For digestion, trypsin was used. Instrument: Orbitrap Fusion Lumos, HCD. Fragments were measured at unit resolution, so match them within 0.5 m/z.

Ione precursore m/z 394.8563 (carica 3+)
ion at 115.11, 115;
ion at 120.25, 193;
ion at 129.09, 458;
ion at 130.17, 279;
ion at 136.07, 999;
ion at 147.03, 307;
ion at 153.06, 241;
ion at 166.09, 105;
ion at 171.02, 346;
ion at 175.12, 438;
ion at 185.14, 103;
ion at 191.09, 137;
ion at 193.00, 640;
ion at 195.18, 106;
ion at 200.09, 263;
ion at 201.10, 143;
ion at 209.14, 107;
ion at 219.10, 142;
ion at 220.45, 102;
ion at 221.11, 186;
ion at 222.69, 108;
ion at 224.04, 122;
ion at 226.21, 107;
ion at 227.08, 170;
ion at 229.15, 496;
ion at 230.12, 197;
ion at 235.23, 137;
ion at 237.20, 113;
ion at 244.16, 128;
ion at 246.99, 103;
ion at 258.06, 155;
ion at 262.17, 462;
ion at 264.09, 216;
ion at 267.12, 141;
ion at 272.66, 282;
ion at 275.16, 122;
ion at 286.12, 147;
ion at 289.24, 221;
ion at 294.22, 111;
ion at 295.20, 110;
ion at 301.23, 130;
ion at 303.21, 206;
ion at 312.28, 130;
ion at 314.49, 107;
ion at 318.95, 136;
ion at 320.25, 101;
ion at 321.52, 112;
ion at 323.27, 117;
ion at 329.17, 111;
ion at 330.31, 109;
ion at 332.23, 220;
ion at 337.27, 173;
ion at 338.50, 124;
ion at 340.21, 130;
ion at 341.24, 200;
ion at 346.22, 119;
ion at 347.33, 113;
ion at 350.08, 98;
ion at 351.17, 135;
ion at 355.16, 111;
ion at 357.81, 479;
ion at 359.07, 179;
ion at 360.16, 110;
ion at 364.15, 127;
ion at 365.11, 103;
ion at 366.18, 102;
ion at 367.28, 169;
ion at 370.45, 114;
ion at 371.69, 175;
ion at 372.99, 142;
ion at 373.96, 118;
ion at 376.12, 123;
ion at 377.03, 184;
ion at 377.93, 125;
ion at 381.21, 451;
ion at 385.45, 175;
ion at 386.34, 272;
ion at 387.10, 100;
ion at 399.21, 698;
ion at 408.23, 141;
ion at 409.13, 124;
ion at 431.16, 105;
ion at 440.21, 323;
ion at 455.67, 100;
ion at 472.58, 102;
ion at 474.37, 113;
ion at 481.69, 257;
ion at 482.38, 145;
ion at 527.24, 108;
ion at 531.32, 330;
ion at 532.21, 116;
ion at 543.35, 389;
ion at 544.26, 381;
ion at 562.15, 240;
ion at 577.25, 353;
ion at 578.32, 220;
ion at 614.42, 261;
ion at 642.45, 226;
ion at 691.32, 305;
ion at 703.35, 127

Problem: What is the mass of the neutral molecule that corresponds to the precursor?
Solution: 1181.547 Da, from (m/z − 1.00728) × 3.

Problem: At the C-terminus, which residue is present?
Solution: Arginine (R)

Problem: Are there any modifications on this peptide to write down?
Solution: No modifications to list.

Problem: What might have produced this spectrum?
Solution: GYFTHHHQR
Match confidence: almost certain
Other contenders: -

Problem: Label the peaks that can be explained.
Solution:
  136.07 imm Y
  175.12 y1
  193.00 a2
  221.11 b2
  235.23 b4++
  289.24 y4++
  303.21 y2
  357.81 y5++
  408.23 y6++
  440.21 y3
  481.69 y7++
  577.25 y4

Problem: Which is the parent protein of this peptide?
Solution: ADAM DEC1 (ADAMDEC1, O15204), residues 148 to 156.